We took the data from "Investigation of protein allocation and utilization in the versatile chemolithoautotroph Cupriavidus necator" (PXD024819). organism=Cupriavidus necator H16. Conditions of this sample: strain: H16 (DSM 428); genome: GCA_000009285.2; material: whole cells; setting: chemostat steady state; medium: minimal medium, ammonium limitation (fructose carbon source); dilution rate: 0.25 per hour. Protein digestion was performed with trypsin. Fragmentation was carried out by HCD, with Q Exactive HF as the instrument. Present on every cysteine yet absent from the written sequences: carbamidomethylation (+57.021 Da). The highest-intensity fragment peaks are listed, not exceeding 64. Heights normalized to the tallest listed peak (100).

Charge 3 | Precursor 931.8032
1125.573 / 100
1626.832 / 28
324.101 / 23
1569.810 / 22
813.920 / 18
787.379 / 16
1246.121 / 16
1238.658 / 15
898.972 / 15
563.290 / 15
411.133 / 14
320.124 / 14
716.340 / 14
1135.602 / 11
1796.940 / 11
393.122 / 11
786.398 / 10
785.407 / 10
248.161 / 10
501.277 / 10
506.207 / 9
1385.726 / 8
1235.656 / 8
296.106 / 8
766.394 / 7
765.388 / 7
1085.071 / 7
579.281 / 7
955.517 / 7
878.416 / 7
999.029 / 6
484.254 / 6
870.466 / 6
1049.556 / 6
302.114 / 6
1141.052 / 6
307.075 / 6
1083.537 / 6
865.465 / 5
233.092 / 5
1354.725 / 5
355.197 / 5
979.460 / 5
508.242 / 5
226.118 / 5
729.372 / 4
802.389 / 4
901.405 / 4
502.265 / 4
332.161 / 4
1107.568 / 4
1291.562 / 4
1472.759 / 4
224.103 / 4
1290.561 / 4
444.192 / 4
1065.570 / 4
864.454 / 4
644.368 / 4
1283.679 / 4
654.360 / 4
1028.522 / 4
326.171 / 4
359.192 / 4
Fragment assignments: PQ internal (226.12), y(2) (248.16), a(2) (296.11), b(2) (324.10), PSF internal (332.16), LGPS internal (355.20), y(3)-H2O (359.19), b(3)-H2O (393.12), b(3) (411.13), b(4)-H2O (506.21), y(4) (508.24), y(10) 2+ (563.29), y(5) (579.28), y(6) (716.34), y(14) 2+ (785.41), y(7) (787.38), y(15) 2+ (813.92), y(16) 2+ (870.47), y(17) 2+ (898.97), y(18) 2+ (955.52), b(9)-H2O (979.46), y(19) 2+ (999.03), y(9) (1028.52), y(20) 2+ (1049.56), y(21) 2+ (1085.07), y(10)-H2O (1107.57), y(10) (1125.57), y(22) 2+ (1135.60), y(24) 2+ (1235.66), y(11) (1238.66), y(12) (1385.73), y(13) (1472.76), y(14) (1569.81), y(15) (1626.83), y(17) (1796.94)
Putative IDs:
1. YCSLTATSLGLGPSFLPQIAHAMETK (very strong)
PTMs: only the fixed ones | Mass error: +0.0 ppm | Explained intensity: 72% | Bonds covered: 21 of 25 | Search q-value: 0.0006 | Protein: Uptake hydrogenase small subunit (hoxK, P31892) | Taxon: Cupriavidus necator | Order not shown by the fragments: Y1-C2, Q18-I19, M23-E24, T25-K26